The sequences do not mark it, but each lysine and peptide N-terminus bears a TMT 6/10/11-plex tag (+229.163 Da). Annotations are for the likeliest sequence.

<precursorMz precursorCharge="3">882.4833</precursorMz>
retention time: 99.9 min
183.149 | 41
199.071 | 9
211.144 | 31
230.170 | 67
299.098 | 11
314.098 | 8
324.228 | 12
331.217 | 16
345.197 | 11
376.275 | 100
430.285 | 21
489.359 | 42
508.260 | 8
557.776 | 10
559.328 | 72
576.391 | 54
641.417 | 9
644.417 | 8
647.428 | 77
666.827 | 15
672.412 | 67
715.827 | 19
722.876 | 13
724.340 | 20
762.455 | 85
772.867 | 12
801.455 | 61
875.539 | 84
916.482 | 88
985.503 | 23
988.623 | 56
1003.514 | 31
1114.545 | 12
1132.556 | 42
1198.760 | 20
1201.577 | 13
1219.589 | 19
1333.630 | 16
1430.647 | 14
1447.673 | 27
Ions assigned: y1 +K at 376.275 | y2 +I at 489.359 | y3 +S at 576.391 | y4 +A at 647.428 | y5 +D at 762.455 | y6 +I at 875.539 | y7 +I at 988.623 | y9 +PI at 1198.760 | b1 +T at 331.217 | b2 +V at 430.285 | b3 +E at 559.328 | b4 +I at 672.412 | b5 +E at 801.455 | b6 +D at 916.482 | b7 +S at 1003.514 | b8 +E at 1132.556 | b9 +S at 1219.589 | b10 +N at 1333.630 | b11 +N at 1447.673 | b7-H2O at 985.503 | b8-H2O at 1114.545 | b9-H2O at 1201.577 | b11-NH3 at 1430.647 | a4 at 644.417 | int. PI-CO at 183.149 | int. PI at 211.144 | int. PII at 324.228 | tag ion at 230.170
Proposed peptide: TVEIEDSESNNPIIIDASIK
How sure: 0.99
Not ruled out: none found
Monoisotopic mass: 2644.4213 Da
Mass error: +2.6 ppm
Share of listed intensity explained: 89%
Cleavages seen: 18 of 19
Order not fixed by the main ion series: P12-I13

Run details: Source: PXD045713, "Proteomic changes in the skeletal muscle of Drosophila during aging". The sample was sourced from Drosophila melanogaster. Recorded for this sample: run type: fraction series; strain: w1118; material: thorax (skeletal muscle), male; mixed conditions: age 1 week and 8 weeks; fraction: 7. The peptides result from digestion with trypsin. MS/MS on Orbitrap Fusion, fragmentation by HCD.